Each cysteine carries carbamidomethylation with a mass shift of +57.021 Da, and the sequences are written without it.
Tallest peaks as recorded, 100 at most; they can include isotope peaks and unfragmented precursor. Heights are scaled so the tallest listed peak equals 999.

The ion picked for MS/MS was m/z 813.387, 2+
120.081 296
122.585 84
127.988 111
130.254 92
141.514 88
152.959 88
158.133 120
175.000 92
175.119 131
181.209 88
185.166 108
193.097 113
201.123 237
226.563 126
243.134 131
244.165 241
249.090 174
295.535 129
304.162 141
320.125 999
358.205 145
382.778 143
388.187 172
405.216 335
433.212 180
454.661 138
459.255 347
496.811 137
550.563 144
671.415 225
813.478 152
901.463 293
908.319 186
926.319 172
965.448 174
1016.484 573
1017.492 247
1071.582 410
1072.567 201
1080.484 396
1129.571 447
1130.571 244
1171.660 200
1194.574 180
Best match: FGDILDCQIM[Oxidation]LER
Confidence: 0.99
Next best: none found
Formula: C69H112N18O23S2; Share of listed intensity explained: 47%; Bonds covered: 6 of 12; Neutral mass: 1624.759 Da; Stretches of unproven order: F1-D3, C7-L11
Marked peaks: y1 (175.12), y2 (304.16), y7 (965.45), y8 (1080.48), b3 (320.13), b4 (433.21), y7-CH4SO (901.46), y8-CH4SO (1016.48), y9-CH4SO (1129.57), a4 (405.22), immonium F (120.08), y8-CH4SO isotope (1017.49), y9-CH4SO isotope (1130.57)

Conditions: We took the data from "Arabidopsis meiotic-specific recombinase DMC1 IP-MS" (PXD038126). The sample was taken from Arabidopsis thaliana. The study searched for regulators of the meiotic recombinase DMC1 stability in Arabidopsis by anti-FLAG immunoprecipitation-mass spectrometry of DMC1-FLAG transgenic plants, with empty-vector (FLAG) plants used to remove background interactors. Candidate interactors were analysed for GO enrichment and DMC1 ubiquitination sites were mapped. Conditions of this sample: treatment: anti-FLAG immunoprecipitation. Digestion was done with trypsin. The spectra come from Orbitrap Fusion Lumos, and fragmentation was by HCD.